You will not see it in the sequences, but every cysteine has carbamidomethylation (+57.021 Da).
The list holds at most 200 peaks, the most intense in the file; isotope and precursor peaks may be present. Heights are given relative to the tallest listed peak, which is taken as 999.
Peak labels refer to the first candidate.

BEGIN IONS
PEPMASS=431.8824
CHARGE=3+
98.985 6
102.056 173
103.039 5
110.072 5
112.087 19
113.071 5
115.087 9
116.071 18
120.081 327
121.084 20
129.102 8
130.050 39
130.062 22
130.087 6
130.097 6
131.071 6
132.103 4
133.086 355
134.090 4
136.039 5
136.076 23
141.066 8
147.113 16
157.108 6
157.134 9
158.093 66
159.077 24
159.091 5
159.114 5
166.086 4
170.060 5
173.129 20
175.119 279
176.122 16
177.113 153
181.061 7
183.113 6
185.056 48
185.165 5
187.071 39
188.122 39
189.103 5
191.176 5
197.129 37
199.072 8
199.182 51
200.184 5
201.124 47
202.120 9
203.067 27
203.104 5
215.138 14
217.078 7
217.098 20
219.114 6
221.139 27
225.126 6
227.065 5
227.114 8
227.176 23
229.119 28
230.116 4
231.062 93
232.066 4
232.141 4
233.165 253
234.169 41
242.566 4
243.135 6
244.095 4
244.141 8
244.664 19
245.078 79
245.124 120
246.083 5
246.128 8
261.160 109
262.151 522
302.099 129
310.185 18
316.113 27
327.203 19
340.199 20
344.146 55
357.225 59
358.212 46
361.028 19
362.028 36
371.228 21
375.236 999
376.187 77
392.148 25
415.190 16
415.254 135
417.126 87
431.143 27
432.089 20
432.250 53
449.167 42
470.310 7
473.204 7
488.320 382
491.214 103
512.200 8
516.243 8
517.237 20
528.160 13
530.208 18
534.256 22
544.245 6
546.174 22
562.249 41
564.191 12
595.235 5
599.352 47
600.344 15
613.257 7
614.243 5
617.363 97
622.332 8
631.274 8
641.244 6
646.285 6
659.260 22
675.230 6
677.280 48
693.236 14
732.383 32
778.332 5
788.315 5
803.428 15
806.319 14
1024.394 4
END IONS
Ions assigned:
y(1)	175.119
y(2)	262.151
y(3)	375.236
y(3)++	188.122
y(4)	488.320
y(4)++	244.664
y(5)	617.363
y(6)	732.383
y(7)	803.428
b(2)	261.160
b(3)	376.187
b(4)	491.214
b(5)	562.249
b(6)	677.280
b(7)	806.319
y(1)-H2O	157.108
y(1)-NH3	158.093
y(2)-H2O	244.141
y(2)-NH3	245.124
y(3)-H2O	357.225
y(3)-NH3	358.212
y(4)-H2O	470.310
y(5)-H2O	599.352
b(4)-H2O	473.204
b(5)-H2O	544.245
b(7)-H2O	788.315
a(2)	233.165
a(5)	534.256
a(7)	778.332
int DA-CO	159.077
int LS-CO	173.129
int LS-H2O	183.113
int DA	187.071
int LL-CO	199.182
int LS	201.124
int DD-CO	203.067
int EL-CO	215.138
int EL-H2O	225.126
int DE-H2O	227.065
int LL	227.176
int LD	229.119
int DD	231.062
int EL	243.135
int DE	245.078
int DDA	302.099
int ADE	316.113
int LDD	344.146
int DDAD	417.126
int DADE	431.143
imm(E)	102.056
imm(R-NH3)	112.087
imm(F)	120.081
imm(F) 13C	121.084
y(1) 13C	176.122
int LL-CO 13C	200.184
int DD 13C	232.066
a(2) 13C	234.169
int DE 13C	246.083
y(2)-NH3 13C	246.128
Best match: FLDDADELLSR, probability 0.99
Error: +0.4 ppm
Share of listed intensity explained: 75%
Bond coverage: 9 of 10
From protein: Biotin carboxylase (SMACR_09567, A0A8S8ZG96)
Order taken from the database: F1-L2

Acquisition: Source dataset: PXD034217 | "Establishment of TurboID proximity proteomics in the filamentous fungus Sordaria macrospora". The origin of the sample is Sordaria macrospora. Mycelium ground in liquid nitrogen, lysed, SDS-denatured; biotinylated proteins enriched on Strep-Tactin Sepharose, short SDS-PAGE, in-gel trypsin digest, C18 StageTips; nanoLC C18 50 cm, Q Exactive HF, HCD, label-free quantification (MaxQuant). Sample conditions: material: mycelium; medium: Sordaria Westergaard's medium with 50 nM biotin and 40 mg/L arginine; time: 4 days growth; treatment: biotin boost 10 µM, 30 min; extract: biotin affinity purification (Strep-Tactin). Peptides were generated by digestion with trypsin. MS used: Q Exactive HF. Fragments with a clear isotope pattern were recalculated as singly charged ions.